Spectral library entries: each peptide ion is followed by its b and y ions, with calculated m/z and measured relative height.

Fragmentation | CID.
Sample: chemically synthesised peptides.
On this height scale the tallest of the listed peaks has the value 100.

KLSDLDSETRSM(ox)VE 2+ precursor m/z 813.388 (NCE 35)
444.245	30	b4
557.329	15	b5
573.293	10	b10^2+
616.810	5	b11^2+
637.297	10	y5
672.356	65	b6
690.327	35	b12^2+
738.345	45	y6
739.861	100	b13^2+
749.341	15	y13^2+
759.388	10	b7
867.388	10	y7
888.431	25	b8
954.420	75	y8
1069.447	45	y9
1145.580	15	b10
1182.531	60	y10
1297.558	15	y11
1384.590	40	y12
1497.674	25	y13

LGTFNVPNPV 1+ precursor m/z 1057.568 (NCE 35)
426.235	79	y4
525.303	11	y5
533.272	3	b5
632.340	100	b6
639.346	7	y6
729.393	6	b7
786.414	6	y7
843.436	63	b8
887.462	6	y8
940.489	16	b9
944.484	2	y9

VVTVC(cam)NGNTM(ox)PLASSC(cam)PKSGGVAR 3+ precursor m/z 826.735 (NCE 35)
300.192	3	b3
386.227	1	y8^2+
399.260	2	b4
466.243	2	y9^2+
509.759	2	y10^2+
546.299	2	y6
553.275	15	y11^2+
559.291	2	b5
588.793	9	y12^2+
673.334	3	b6
674.394	2	y7
693.862	30	y14^2+
730.355	2	b7
767.379	14	y15^2+
771.447	4	y8
817.903	17	y16^2+
874.925	12	y17^2+
903.435	32	y18^2+
945.446	1	b9
960.457	42	y19^2+
1040.472	100	y20^2+
1090.006	19	y21^2+
1092.481	3	b10
1140.530	29	y22^2+
1373.655	1	b13

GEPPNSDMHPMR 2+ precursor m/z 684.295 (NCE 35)
403.212	3	y3
582.252	2	b6
591.263	100	y10^2+
671.312	2	y5
965.378	3	b9
1084.466	1	y9

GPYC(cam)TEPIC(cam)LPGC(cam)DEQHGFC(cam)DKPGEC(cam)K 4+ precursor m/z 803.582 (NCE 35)
307.143	1	y2
445.525	2	y11^3+
478.175	2	b4
579.223	1	b5
590.260	2	y5
599.255	3	y10^2+
708.266	7	b6
711.964	5	y18^3+
718.355	3	y6
765.308	4	y19^3+
835.354	11	y21^3+
853.849	1	y14^2+
912.050	5	y23^3+
918.403	9	b8
933.864	3	y15^2+
962.375	7	y16^2+
965.394	3	y24^3+
969.061	3	b25^3+
1010.901	100	y17^2+
1019.748	4	y25^3+
1067.443	10	y18^2+
1078.433	9	b9
1147.458	8	y19^2+
1191.517	8	b10
1252.527	1	y21^2+

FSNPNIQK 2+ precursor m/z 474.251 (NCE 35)
147.113	3	y1
235.108	34	b2
275.171	5	y2
300.179	2	y5^2+
349.151	17	b3
357.201	24	y6^2+
388.255	1	y3
400.717	2	y7^2+
446.203	3	b4
502.298	3	y4
599.351	100	y5
673.330	7	b6
713.394	89	y6
800.426	17	y7
801.389	14	b7

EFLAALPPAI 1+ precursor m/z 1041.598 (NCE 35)
300.192	2	y3
397.245	100	y4
510.329	7	y5
532.277	2	b5
581.366	2	y6
645.361	19	b6
742.413	5	b7
839.466	10	b8
910.503	14	b9

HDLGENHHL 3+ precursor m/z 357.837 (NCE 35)
132.102	15	y1
203.614	4	y3^2+
253.093	19	b2
260.635	57	y4^2+
269.161	13	y2
276.624	6	b5^2+
325.156	4	y5^2+
333.646	4	b6^2+
366.177	9	b3
402.175	6	b7^2+
406.220	13	y3
410.209	21	y7^2+
423.199	30	b4
467.723	30	y8^2+
470.705	100	b8^2+
520.263	13	y4
552.241	28	b5
666.284	2	b6
706.327	4	y6
803.343	6	b7

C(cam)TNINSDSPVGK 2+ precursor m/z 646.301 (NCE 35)
204.134	7	y2
262.086	18	b2
303.203	3	y3
376.129	19	b3
400.255	26	y4
487.287	23	y5
489.213	37	b4
515.762	3	y10^2+
566.286	3	y11^2+
602.314	20	y6
603.255	19	b5
689.346	31	y7
690.288	15	b6
803.389	100	y8
805.315	13	b7
892.346	10	b8
916.473	25	y9
989.399	1	b9
1030.516	34	y10
1088.468	16	b10
1131.564	2	y11
1145.489	8	b11

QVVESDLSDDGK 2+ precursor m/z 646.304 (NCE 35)
204.134	8	y2
228.134	12	b2
319.161	8	y3
327.203	6	b3
418.685	7	y8^2+
434.188	22	y4
456.245	4	b4
483.207	7	y9^2+
521.220	59	y5
532.741	44	y10^2+
543.277	2	b5
582.275	4	y11^2+
634.304	24	y6
658.304	2	b6
749.331	35	y7
771.388	4	b7
836.363	100	y8
858.420	2	b8
965.406	68	y9
973.447	3	b9
1064.474	70	y10
1088.474	3	b10
1145.496	1	b11

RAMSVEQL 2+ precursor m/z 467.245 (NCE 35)
228.146	2	b2
260.160	25	y2
273.147	3	b5^2+
337.668	35	b6^2+
359.186	13	b3
389.203	23	y3
401.697	100	b7^2+
446.218	11	b4
488.271	4	y4
545.286	73	b5
575.304	6	y5
674.329	68	b6
706.344	1	y6
802.388	72	b7